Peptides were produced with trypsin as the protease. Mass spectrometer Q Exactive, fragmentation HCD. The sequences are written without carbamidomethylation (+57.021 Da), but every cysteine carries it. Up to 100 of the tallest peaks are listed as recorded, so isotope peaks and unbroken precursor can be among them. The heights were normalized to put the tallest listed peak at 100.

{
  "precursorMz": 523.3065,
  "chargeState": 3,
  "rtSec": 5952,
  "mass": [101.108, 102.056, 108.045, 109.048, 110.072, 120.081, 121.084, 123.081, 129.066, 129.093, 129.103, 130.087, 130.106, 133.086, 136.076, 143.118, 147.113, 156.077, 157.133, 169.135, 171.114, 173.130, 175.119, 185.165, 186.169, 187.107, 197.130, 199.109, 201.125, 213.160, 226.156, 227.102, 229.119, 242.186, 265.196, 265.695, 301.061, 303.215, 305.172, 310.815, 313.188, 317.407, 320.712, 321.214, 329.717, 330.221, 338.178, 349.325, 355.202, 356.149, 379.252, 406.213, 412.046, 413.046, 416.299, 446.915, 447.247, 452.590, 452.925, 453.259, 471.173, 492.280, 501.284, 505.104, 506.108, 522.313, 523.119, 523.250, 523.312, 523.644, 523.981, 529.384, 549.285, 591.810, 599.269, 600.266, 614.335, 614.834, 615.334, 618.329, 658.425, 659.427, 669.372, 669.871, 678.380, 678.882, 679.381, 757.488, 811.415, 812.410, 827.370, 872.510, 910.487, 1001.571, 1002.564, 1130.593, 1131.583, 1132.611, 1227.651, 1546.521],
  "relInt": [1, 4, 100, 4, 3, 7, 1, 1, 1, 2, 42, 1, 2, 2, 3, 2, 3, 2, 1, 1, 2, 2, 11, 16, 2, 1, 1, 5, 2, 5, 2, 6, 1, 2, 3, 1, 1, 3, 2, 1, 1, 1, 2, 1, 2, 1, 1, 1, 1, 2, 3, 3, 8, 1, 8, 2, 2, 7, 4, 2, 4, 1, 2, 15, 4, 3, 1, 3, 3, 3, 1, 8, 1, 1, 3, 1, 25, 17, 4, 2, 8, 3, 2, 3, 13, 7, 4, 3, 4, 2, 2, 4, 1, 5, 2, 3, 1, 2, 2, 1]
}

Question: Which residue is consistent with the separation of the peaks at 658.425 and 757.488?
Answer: That is a gap of 99.063, so it matches valine (V) (residue mass 99.068).

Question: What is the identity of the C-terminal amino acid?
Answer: Arginine, written R.

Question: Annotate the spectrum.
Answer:
y1+ +R 175.119
y2+ +K 303.215
y3+ +I 416.299
y4+ +I 529.384
y4++ 265.196
y5+ +E 658.425
y5++ 329.717
y6+ +V 757.488
y6++ 379.252
y7+ +D 872.510
y8+ +E 1001.571
y8++ 501.284
y9+ +E 1130.593
y10+ +P 1227.651
y10++ 614.335
y11++ +K 678.380
y11+++ 452.590
b2+ +VI 213.160
b7+ 811.415
b7++ 406.213
b8+ +V 910.487
y5-H2O++ 320.712
y8-H2O++ 492.280
y11-H2O++ 669.372
y11-NH3++ 669.871
a2+ 185.165
int(PEED) 471.173
imm. K 101.108
imm. E 102.056
a2+ isotope 186.169
y4++ isotope 265.695
y5-H2O++ isotope 321.214
y5++ isotope 330.221
y11+++ isotope 452.925
y11+++ 2nd isotope 453.259
y10++ isotope 614.834
y10++ 2nd isotope 615.334
y5+ isotope 659.427
y11++ isotope 678.882
y11++ 2nd isotope 679.381

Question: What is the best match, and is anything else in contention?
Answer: VIKPEEDVEIIKR
Confidence: 99%
Other contenders: nothing close